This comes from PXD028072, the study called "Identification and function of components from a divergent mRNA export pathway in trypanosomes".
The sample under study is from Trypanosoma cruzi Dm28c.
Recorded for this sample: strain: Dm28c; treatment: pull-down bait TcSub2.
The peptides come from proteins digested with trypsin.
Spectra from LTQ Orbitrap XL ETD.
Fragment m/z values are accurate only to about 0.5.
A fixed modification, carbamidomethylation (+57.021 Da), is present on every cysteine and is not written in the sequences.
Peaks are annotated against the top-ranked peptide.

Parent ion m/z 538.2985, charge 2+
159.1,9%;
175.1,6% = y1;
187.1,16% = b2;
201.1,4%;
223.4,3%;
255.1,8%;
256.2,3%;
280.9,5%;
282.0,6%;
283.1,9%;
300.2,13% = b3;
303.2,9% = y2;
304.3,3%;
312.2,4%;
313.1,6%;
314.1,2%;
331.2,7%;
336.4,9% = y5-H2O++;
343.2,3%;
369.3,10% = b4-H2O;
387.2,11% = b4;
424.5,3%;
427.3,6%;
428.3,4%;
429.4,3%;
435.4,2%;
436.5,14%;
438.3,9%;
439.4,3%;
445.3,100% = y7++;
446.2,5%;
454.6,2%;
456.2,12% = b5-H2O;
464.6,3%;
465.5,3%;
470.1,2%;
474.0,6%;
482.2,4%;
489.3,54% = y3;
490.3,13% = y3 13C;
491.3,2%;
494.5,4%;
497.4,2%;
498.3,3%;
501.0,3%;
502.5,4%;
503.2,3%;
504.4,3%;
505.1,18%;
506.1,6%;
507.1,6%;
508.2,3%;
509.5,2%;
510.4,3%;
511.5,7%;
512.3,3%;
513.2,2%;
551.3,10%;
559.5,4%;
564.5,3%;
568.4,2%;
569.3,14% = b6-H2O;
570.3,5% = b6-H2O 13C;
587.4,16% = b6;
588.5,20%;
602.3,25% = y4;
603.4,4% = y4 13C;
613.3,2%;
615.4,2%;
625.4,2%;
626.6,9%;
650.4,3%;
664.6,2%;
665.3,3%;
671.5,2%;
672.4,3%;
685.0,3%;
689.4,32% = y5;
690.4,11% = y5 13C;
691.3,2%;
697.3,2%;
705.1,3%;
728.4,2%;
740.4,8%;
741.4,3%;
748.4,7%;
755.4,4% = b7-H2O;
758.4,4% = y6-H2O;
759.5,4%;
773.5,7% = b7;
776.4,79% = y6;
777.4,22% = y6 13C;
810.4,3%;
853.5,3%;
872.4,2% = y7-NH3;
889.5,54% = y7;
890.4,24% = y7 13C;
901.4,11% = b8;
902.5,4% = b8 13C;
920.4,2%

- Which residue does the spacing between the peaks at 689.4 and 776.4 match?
  Subtraction gives 87.0, which matches the residue mass of serine (S) (87.0).

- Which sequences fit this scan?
  1. SVISSLWQR: 99%

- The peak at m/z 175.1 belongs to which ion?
  The ion at m/z 175.1 is y1, corresponding to the last residue (R), charge 1+.

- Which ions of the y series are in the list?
  y1, y2, y3, y4, y5, y6 and y7.

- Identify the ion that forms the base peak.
  The peak at m/z 445.3 comes from y7++, that is, the last 7 residues (ISSLWQR), charge 2+.

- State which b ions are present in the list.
  b2, b3, b4, b6, b7 and b8.